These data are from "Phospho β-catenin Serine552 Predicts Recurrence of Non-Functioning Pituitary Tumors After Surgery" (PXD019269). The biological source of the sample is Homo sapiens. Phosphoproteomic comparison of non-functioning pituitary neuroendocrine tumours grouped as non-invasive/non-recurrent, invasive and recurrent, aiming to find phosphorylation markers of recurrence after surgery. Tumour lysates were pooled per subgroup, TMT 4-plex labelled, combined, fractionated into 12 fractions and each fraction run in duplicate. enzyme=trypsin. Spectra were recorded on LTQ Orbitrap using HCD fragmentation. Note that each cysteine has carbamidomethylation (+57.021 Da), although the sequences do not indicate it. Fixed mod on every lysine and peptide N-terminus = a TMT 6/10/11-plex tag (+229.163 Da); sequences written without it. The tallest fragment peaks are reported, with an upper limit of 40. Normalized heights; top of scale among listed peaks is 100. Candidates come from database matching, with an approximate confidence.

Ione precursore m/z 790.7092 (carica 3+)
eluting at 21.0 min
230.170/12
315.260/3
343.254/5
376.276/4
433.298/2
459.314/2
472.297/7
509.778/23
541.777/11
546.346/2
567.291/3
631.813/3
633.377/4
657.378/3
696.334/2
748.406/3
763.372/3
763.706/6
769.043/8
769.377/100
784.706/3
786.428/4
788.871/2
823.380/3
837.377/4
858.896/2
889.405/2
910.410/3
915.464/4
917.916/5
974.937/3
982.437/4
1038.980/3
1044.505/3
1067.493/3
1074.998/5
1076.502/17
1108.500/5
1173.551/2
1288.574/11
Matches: {"LEGQEEEEDNRDSSM(ox)K": "99%"}
Modifications: oxidation on M15
Bonds covered: 9 of 15
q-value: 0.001
Source protein: Chromogranin-A (CHGA, P10645)
Location: 358-373
Protein's organism: Homo sapiens
Order taken from the database: G3-Q4, N10-D12, S13-M15
Peak labels:
whole tag: 230.170
a1: 315.260
b1: 343.254
y1: 376.276
y2-CH4SO: 459.314
b2: 472.297
y7-CH4SO++: 509.778
y7++: 541.777
y3-CH4SO: 546.346
y4-CH4SO: 633.377
b4: 657.378
y5-CH4SO: 748.406
precursor-CH4SO+++: 769.377
precursor-H2O+++: 784.706
b12++: 837.377
b6: 915.464
b7: 1044.505
b8: 1173.551
b9: 1288.574